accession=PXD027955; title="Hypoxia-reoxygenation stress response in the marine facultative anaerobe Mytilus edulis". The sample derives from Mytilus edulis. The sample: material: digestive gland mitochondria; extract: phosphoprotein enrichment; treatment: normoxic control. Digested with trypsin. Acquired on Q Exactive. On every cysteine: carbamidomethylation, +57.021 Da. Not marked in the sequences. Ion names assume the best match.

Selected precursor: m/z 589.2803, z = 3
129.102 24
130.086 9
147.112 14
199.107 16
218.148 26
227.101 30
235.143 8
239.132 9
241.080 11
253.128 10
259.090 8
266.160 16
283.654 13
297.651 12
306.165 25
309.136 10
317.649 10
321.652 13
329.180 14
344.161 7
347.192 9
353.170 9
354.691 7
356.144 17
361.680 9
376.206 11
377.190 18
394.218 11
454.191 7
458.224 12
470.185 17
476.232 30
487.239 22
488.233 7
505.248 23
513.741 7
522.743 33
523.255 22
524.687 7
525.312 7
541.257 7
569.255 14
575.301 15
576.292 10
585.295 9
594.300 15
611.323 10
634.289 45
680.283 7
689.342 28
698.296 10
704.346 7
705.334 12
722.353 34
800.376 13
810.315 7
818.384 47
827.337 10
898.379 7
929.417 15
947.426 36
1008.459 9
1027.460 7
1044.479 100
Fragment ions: 147.112 y1, 218.148 y2, 347.192 y3, 476.232 y4, 575.301 y5, 689.342 y6, 818.384 y7, 947.426 y8, 1044.479 y9, 522.743 y9²⁺, 266.160 b2, 394.218 b3, 523.255 b4, 594.300 b5, 297.651 b5²⁺, 722.353 b6, 361.680 b6²⁺, 129.102 y1-H2O, 130.086 y1-NH3, 329.180 y3-H2O, 458.224 y4-H2O, 800.376 y7-H2O, 929.417 y8-H2O, 1027.460 y9-NH3, 513.741 y9-H2O²⁺, 376.206 b3-H2O, 377.190 b3-NH3, 505.248 b4-H2O, 253.128 b4-H2O²⁺, 704.346 b6-H2O, 705.334 b6-NH3, 353.170 b6-NH3²⁺, 199.107 internal PE-CO, 227.101 internal PE, 241.080 internal EE-H2O, 259.090 internal EE, 356.144 internal PEE, 470.185 internal PEEN, 569.255 internal PEENV, 698.296 internal PEENVE
Interpretation: HKQEAQPEENVEEAK
ID confidence: 99%
Competing matches: n/a
Bonds covered: 13 of 14 | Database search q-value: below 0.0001